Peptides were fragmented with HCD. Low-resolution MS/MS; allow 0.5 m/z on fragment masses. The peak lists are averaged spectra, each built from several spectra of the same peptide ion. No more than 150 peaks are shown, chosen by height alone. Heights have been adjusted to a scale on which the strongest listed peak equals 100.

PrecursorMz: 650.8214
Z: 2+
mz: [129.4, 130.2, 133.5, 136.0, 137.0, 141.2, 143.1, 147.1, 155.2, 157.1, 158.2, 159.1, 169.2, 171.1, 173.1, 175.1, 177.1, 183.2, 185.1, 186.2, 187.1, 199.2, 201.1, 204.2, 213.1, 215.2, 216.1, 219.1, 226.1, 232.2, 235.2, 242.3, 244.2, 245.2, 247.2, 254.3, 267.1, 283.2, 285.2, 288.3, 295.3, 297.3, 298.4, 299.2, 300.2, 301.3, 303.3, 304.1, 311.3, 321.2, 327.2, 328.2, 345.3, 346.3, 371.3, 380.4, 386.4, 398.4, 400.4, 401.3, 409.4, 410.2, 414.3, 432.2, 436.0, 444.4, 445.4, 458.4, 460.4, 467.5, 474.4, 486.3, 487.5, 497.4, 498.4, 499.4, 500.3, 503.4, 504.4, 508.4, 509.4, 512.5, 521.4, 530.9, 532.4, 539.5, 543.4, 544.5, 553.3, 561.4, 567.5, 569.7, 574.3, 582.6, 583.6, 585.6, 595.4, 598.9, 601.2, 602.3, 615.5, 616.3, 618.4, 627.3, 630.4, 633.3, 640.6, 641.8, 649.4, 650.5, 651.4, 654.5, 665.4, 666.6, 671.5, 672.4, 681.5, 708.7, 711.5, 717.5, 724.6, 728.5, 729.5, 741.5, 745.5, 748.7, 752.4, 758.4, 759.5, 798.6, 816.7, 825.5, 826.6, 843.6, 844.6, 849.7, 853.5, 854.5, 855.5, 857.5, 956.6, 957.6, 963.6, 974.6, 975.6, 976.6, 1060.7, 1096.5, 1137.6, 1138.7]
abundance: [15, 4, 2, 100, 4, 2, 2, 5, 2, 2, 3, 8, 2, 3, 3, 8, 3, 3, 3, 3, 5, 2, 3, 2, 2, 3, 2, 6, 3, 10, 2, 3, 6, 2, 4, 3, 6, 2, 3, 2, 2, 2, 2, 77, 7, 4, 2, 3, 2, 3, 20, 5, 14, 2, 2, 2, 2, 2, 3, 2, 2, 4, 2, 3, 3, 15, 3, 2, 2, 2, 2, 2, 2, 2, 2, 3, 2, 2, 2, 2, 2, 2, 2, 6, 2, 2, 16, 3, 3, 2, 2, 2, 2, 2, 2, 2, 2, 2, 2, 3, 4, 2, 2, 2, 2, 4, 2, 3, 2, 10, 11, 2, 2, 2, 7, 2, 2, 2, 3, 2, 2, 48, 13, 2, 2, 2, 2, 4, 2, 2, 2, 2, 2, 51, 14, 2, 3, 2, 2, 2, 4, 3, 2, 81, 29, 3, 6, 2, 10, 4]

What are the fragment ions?
175.1 y1 +R, 232.2 y2 +G, 345.3 y3 +L, 444.4 y4 +V, 543.4 y5 +V, 671.5 y6 +Q, 728.5 y7 +G, 843.6 y8 +D, 974.6 y9 +M, 1137.6 y10 +Y, 327.2 b2 +YY, 458.4 b3 +M, 758.4 b6 +DGQ, 857.5 b7 +V, 158.2 y1-NH3, 215.2 y2-NH3, 711.5 y7-NH3, 825.5 y8-H2O, 299.2 a2, 602.3 a5, 445.4 y4 13C, 544.5 y5 13C, 672.4 y6 13C, 729.5 y7 13C, 759.5 b6 13C, 844.6 y8 13C, 975.6 y9 13C, 1138.7 y10 13C

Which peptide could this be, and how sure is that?
#1 YYMDGQVVLGR (0.99)

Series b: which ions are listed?
b2, b3, b6 and b7.

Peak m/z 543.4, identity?
m/z 543.4 = y5; the last 5 residues (VVLGR), charge 1+.

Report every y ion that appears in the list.
y1, y2, y3, y4, y5, y6, y7, y8, y9 and y10.